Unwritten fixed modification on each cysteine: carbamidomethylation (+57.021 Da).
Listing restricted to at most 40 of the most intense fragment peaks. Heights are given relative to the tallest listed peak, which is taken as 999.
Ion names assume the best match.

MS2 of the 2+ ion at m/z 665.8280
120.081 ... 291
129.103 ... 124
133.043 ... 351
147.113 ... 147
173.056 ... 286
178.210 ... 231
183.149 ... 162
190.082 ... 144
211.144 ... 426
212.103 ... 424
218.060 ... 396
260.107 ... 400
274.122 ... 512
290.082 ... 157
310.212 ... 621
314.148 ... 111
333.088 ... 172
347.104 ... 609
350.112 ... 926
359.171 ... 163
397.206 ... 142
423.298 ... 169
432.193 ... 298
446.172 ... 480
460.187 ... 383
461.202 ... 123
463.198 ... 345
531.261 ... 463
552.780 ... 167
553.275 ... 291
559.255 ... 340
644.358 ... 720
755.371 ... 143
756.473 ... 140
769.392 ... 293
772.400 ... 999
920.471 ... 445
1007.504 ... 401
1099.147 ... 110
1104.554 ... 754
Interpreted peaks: 772.400 y7 | 350.112 y3 | 310.212 internal PIV | 347.104 internal CEG | 446.172 b4 | 531.261 a5 | 260.107 b2 | 460.187 internal CEGI | 133.043 imm(C(cam)) | 463.198 y4 | 559.255 b5 | 769.392 b7 | 173.056 y2-NH3 | 333.088 y3-NH3 | 423.298 internal IPIV | 190.082 y2 | 755.371 y7-NH3 | 397.206 internal EGIP
Top hit: VCEGIPIVLCGN
Match probability: 0.99
PTMs: only the fixed ones
Chemical formula: C56H95N15O18S2
Theoretical neutral mass: 1329.6421 Da
Mass error: -0.5 ppm
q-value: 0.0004
From protein: GTP-binding nuclear protein (RAN, A0A0S2MU10)
Protein positions: 108-119
Neutral mass: 1329.641 Da
Cleavage: one end was not made by the enzyme
Order not shown by the fragments: V1-C2, E3-G4, P6-I7, G11-N12

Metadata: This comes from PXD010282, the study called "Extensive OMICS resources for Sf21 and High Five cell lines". The study covers Spodoptera frugiperda and Trichoplusia ni. Conditions of this sample: strain: High Five; material: cells; extract: tryptic peptides, high pH reversed-phase prefractionated; method: MaxQuant Andromeda peak list, HCD FTMS. Protein digestion was performed with trypsin. Multiply charged fragments may be listed at their singly charged m/z, since the data were charge-deconvoluted.